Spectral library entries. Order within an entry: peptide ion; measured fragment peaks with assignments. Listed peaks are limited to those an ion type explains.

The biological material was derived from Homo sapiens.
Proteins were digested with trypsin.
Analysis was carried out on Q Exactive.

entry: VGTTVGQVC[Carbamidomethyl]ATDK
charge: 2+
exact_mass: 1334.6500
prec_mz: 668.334
m/z=977.471 | ab=31 | label=y9+
m/z=878.402 | ab=100 | label=y8+
m/z=821.378 | ab=8 | label=y7+
m/z=804.355 | ab=5 | label=y7-NH3+
m/z=693.322 | ab=21 | label=y6+
m/z=594.254 | ab=30 | label=y5+
m/z=448.149 | ab=4 | label=internal-C[Carbamidomethyl]ATD
m/z=440.250 | ab=3 | label=b5-H2O+
m/z=434.223 | ab=11 | label=y4+
m/z=363.187 | ab=9 | label=y3+
m/z=359.192 | ab=5 | label=b4+
m/z=341.181 | ab=23 | label=b4-H2O+
m/z=333.121 | ab=3 | label=internal-C[Carbamidomethyl]AT
m/z=285.155 | ab=6 | label=internal-VGQ
m/z=262.139 | ab=8 | label=y2+
m/z=258.144 | ab=5 | label=b3+
m/z=240.134 | ab=10 | label=b3-H2O+
m/z=232.075 | ab=2 | label=internal-C[Carbamidomethyl]A
m/z=201.123 | ab=7 | label=internal-TV
m/z=183.112 | ab=4 | label=internal-TV-H2O
m/z=173.129 | ab=10 | label=internal-TV-CO
m/z=159.076 | ab=4 | label=internal-GT
m/z=157.097 | ab=12 | label=b2+
m/z=147.113 | ab=8 | label=y1+
m/z=130.085 | ab=5 | label=y1-NH3+
How sure: 99%

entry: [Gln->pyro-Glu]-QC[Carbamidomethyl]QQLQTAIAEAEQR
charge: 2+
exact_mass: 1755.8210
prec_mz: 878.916
m/z=1116.563 | ab=64 | label=y10+
m/z=988.501 | ab=87 | label=y9+
m/z=887.451 | ab=52 | label=y8+
m/z=816.417 | ab=76 | label=y7+
m/z=703.335 | ab=100 | label=y6+
m/z=641.272 | ab=83 | label=b5+
m/z=632.304 | ab=36 | label=y5+
m/z=528.185 | ab=97 | label=b4+
m/z=503.257 | ab=44 | label=y4+
m/z=432.217 | ab=21 | label=y3+
m/z=417.154 | ab=30 | label=internal-C[Carbamidomethyl]QQ
m/z=400.126 | ab=67 | label=b3+
m/z=303.175 | ab=41 | label=y2+
m/z=272.069 | ab=48 | label=b2+
m/z=244.073 | ab=6 | label=a2+
m/z=175.118 | ab=22 | label=y1+
m/z=133.043 | ab=7 | label=C(cam) immonium
How sure: 99%